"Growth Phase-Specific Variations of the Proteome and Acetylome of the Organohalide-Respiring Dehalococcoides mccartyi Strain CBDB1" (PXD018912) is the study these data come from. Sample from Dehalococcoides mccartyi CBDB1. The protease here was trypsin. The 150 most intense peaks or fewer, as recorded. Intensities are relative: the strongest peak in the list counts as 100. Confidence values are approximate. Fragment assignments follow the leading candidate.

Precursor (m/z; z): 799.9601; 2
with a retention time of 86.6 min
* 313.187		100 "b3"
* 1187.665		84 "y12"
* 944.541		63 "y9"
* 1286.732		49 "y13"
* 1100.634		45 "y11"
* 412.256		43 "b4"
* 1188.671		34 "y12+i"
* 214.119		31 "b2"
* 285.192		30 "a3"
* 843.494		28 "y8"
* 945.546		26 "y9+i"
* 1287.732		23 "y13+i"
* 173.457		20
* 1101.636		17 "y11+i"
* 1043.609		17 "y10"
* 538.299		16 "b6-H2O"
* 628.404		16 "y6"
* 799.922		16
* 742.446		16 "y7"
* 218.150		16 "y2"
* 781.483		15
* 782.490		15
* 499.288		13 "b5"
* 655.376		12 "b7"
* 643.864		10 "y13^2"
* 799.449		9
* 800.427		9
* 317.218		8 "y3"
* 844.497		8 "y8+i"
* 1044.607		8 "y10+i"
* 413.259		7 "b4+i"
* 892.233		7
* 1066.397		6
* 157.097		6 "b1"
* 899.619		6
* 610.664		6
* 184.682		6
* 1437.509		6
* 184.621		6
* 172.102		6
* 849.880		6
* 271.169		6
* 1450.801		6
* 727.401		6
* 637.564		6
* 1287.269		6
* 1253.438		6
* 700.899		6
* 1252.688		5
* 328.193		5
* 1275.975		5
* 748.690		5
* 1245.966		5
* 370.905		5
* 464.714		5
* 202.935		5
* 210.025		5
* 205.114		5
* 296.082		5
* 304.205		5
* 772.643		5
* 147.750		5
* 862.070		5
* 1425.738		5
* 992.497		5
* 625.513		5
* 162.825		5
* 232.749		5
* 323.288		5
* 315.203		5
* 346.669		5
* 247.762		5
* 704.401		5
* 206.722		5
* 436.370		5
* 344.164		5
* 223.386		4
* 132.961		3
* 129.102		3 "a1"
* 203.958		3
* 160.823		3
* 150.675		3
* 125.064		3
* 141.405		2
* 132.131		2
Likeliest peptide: (+43.01)-LGVVSGVTTNPTLVAK [strong]
Modifications: carbamylation on the N-terminus | Error: +1.1 ppm | Explained intensity: 68% | Cleavages seen: 12 of 15 | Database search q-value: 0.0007 | Source protein: Probable transaldolase (tal, Q3Z6N2) | Position in protein: 19-34 | Taxon: Dehalococcoides mccartyi | Precursor neutral mass: 1597.906 Da